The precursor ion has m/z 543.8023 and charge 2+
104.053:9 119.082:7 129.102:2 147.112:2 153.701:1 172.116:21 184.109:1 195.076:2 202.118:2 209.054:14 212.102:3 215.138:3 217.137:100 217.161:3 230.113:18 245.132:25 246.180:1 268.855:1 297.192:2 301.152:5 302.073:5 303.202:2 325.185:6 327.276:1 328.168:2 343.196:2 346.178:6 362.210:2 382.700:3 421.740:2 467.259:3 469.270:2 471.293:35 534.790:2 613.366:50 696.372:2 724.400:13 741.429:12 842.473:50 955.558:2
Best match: MITQAAPAGVK (confidence 99%)
Mods: none
Calculated monoisotopic mass: 1085.5903 Da
Mass error: -0.2 ppm
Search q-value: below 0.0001
Source protein: PTS system mannose-specific EIIAB component (BSQ49_11165, A0A3Q8CAH5)
Position in protein: 200-210
Neutral mass: 1085.590 Da
Residues whose order the peaks leave open: P7-A8
What each peak is:
| m/z | ion |
|---|---|
| 104.053 | M immonium |
| 129.102 | y1-18 |
| 147.112 | y1 |
| 202.118 | internal TQ-28 |
| 212.102 | internal TQ-18 |
| 215.138 | internal IT |
| 217.137 | a2 |
| 230.113 | internal TQ |
| 245.132 | b2 |
| 246.180 | y2 |
| 301.152 | internal TQA |
| 303.202 | y3 |
| 325.185 | internal PAGV |
| 328.168 | b3-18 |
| 343.196 | internal ITQ |
| 346.178 | b3 |
| 421.740 | y9^2+ |
| 471.293 | y5 |
| 613.366 | y7 |
| 724.400 | y8-17 |
| 741.429 | y8 |
| 842.473 | y9 |
| 955.558 | y10 |

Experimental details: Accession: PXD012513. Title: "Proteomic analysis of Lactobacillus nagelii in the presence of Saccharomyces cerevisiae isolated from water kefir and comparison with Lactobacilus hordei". Sample conditions: organism: Liquorilactobacillus hordei; strain: TMW 1.1822; material: whole culture cells; treatment: none (single culture); time: 10 hour; medium: water kefir medium. Cleavage enzyme: trypsin. Which instrument and fragmentation? Q Exactive HF and HCD.